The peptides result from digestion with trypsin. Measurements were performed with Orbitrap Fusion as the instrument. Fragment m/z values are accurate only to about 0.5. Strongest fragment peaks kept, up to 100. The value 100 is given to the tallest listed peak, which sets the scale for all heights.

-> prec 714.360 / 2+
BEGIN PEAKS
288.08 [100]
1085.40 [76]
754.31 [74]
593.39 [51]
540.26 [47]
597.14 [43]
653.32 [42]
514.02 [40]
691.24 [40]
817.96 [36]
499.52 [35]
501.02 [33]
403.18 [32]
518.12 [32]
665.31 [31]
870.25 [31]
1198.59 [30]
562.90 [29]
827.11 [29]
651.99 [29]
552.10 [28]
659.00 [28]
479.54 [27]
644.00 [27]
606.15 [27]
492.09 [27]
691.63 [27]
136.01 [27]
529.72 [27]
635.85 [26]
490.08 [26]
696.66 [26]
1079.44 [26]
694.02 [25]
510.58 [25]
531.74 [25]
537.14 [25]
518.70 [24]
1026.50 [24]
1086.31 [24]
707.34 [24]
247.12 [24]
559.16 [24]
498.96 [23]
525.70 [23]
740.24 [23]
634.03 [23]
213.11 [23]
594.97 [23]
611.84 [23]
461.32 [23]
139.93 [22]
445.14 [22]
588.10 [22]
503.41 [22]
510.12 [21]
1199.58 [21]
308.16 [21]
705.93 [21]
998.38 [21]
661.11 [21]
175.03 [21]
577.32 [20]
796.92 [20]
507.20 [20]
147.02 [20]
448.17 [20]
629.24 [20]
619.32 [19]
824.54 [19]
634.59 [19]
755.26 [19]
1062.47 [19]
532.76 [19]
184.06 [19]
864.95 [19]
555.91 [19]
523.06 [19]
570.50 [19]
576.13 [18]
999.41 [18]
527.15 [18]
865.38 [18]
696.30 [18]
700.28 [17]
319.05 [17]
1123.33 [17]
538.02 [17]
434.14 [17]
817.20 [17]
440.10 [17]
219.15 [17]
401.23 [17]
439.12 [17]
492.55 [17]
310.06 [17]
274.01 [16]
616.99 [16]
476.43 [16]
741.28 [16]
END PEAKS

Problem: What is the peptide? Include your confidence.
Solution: QTLSDETIHDIR
Est. probability: 0.99

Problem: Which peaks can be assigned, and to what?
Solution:
* 288.08 = y2
* 1085.40 = y9
* 754.31 = y6
* 540.26 = y4
* 653.32 = y5
* 499.52 = y8²⁺
* 403.18 = y3
* 1198.59 = y10
* 1086.31 = y9 iso1
* 213.11 = b2-NH3
* 1199.58 = y10 iso1
* 998.38 = y8
* 175.03 = y1
* 755.26 = y6 iso1
* 527.15 = b5-H2O
* 865.38 = y7-H2O

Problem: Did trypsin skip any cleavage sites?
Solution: Missed sites: 0.